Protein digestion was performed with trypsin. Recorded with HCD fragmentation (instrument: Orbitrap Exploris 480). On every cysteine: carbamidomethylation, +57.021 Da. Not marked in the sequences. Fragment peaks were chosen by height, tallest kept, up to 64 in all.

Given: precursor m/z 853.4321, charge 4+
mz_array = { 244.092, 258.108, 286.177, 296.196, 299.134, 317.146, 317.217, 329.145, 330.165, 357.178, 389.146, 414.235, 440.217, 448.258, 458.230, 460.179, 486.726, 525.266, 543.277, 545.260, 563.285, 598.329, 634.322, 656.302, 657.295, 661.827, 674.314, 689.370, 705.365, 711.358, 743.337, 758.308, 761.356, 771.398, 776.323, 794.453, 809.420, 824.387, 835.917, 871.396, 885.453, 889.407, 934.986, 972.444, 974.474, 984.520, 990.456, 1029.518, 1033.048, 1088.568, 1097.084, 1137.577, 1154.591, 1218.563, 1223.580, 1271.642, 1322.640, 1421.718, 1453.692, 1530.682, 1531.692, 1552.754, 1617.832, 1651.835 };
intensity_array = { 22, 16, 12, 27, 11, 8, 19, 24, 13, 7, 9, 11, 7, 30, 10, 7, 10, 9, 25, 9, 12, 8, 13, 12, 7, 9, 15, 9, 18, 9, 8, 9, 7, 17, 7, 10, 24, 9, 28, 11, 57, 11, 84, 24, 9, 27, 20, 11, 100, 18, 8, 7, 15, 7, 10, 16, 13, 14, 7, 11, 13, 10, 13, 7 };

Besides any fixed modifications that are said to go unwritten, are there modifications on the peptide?
No modification to report.

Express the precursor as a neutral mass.
3409.699 Da, which is the difference m/z − 1.00728 multiplied by 4.

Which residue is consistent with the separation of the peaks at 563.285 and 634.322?
Peak-to-peak difference 71.037; matches alanine (A), residue mass 71.037.

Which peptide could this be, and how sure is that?
1. TIAQEMSQTLDQPVVVENRPGAGGNIAADMVAK (confidence 0.99)

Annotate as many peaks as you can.
y3+ (317.22), y4+ (448.26), y5+ (563.29), y6+ (634.32), y7+ (705.37), y14+ (1271.64), y16++ (771.40), y17++ (835.92), y18++ (885.45), y19++ (934.99), y20++ (984.52), y21++ (1033.05), y22++ (1097.08), y23++ (1154.59), b3+ (286.18), b4+ (414.24), b5+ (543.28), b6+ (674.31), b7+ (761.36), b8+ (889.41), b9+ (990.46), b11+ (1218.56), y9-NH3++ (458.23), y22-NH3++ (1088.57), b5-H2O+ (525.27), b6-H2O+ (656.30), b6-NH3+ (657.30), b7-H2O+ (743.34), b8-H2O+ (871.40), b9-H2O+ (972.44), parent+++ (1137.58), DQ internal (244.09), QE internal (258.11), PVV internal (296.20), SQT-H2O internal (299.13), SQT internal (317.15), AQE internal (329.15), TLD internal (330.17), LDQ internal (357.18), QEM internal (389.15), DQPV internal (440.22)